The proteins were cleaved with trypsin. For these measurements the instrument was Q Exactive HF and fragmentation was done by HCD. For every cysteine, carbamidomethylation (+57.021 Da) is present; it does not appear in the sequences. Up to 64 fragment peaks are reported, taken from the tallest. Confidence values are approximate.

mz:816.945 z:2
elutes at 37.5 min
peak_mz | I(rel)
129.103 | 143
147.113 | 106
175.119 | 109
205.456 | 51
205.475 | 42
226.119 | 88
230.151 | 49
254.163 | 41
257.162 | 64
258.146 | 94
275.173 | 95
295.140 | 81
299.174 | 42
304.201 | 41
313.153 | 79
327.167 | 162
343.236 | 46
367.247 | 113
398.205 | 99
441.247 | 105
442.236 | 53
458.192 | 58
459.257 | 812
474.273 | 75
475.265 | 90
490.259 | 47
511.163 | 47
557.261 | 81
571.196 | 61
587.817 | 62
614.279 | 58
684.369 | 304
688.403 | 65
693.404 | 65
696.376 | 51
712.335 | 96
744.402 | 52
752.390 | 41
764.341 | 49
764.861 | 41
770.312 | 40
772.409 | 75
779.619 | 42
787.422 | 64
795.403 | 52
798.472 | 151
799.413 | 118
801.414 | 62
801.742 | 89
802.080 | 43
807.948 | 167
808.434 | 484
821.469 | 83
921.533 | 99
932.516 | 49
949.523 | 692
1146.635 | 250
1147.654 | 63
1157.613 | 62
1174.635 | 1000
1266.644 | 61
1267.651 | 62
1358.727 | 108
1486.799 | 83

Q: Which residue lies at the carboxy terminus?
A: K = lysine.

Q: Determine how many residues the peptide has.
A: Residues: 14.

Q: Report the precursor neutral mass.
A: 1631.875 Da, obtained as 2 × (m/z − 1.00728).

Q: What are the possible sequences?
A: RPLPTQQQPQPSQK (confidence 99%)

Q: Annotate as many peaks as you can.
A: 1174.64 -> b10, 459.26 -> y4, 949.52 -> b8, 808.43 -> precursor-NH3++, 684.37 -> y6, 1146.64 -> a10, 807.95 -> precursor-H2O++, 327.17 -> internal-PTQ, 129.10 -> y1-H2O, 367.25 -> b3, 1358.73 -> b12, 147.11 -> y1, 441.25 -> y4-H2O, 921.53 -> a8, 398.21 -> y7-NH3++, 275.17 -> y2, 258.15 -> y2-NH3, 475.27 -> b8++, 226.12 -> internal-QP, 821.47 -> b7, 1486.80 -> b13, 295.14 -> internal-QPS-H2O, 313.15 -> internal-QPS, 693.40 -> b6, 257.16 -> y2-H2O, 587.82 -> b10++, 1267.65 -> y11 isotope, 1157.61 -> b10-NH3, 1266.64 -> y11, 442.24 -> y4-NH3, 795.40 -> y7-NH3, 254.16 -> b2

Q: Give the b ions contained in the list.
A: b2, b3, b6, b7, b8, b10, b12 and b13.